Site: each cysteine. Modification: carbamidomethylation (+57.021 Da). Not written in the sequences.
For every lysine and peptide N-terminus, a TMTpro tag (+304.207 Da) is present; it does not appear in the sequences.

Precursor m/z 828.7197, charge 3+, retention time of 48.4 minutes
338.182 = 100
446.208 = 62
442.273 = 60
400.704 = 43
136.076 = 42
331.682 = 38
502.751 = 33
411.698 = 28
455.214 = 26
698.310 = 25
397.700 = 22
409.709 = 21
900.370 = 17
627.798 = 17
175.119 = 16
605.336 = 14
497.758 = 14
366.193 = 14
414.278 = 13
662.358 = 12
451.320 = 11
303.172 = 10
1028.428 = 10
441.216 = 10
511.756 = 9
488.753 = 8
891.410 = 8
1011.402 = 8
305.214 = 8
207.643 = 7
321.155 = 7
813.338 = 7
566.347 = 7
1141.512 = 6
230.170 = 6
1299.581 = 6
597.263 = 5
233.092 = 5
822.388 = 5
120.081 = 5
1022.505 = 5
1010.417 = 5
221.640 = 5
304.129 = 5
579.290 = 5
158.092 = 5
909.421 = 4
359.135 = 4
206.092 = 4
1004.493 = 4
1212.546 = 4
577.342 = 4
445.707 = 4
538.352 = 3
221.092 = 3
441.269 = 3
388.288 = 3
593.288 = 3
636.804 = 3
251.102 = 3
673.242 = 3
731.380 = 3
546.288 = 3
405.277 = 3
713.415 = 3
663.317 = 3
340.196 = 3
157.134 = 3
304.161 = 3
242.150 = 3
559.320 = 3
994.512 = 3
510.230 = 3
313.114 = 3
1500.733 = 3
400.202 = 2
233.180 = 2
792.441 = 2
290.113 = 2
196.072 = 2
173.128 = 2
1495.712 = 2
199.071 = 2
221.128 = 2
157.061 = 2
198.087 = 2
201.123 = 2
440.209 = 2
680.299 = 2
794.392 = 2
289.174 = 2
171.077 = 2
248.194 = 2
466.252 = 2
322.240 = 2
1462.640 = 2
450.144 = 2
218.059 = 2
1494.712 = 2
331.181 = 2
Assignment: HYGCSLYSAIQSDTSGDYR
Match confidence: 99%
Lower-ranked matches: none
Formula: C100[13C]7H159N27[15N]2O37S | Precursor mass error: +1.0 ppm | Share of listed intensity explained: 71% | Protein's organism: Rattus norvegicus
Assigned peaks: 136.076 = imm Y, 158.092 = y1-NH3, 173.128 = int SL-CO, 175.119 = y1, 201.123 = int SL, 218.059 = int GC, 221.092 = int YG, 221.640 = b1^2+, 233.092 = int YS-H2O, 242.150 = int IQ, 251.102 = int YS, 303.172 = b2^2+, 305.214 = whole tag, 321.155 = y2-NH3, 331.682 = b3^2+, 338.182 = y2, 411.698 = b4^2+, 414.278 = a1, 442.273 = b1, 446.208 = b5-H2O^2+, 455.214 = b5^2+, 502.751 = b6-H2O^2+, 510.230 = y4, 511.756 = b6^2+, 577.342 = a2, 593.288 = b7^2+, 597.263 = y5, 605.336 = b2, 627.798 = b8-H2O^2+, 636.804 = b8^2+, 662.358 = b3, 663.317 = b9-H2O^2+, 680.299 = y6-H2O, 698.310 = y6, 794.392 = a4, 813.338 = y7, 822.388 = b4, 891.410 = b5-H2O, 900.370 = y8, 909.421 = b5, 994.512 = a6, 1004.493 = b6-H2O, 1010.417 = y9-H2O, 1011.402 = y9-NH3, 1022.505 = b6, 1028.428 = y9, 1141.512 = y10, 1212.546 = y11, 1299.581 = y12, 1462.640 = y13

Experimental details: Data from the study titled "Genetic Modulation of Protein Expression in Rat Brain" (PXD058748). The origin of the sample is Rattus norvegicus. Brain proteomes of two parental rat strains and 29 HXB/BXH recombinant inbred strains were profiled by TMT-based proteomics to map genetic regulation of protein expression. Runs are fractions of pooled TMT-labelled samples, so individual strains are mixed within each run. Recorded for this sample: material: whole brain. Enzyme used for proteolysis: trypsin. Instrument = Orbitrap Fusion; fragmentation = HCD.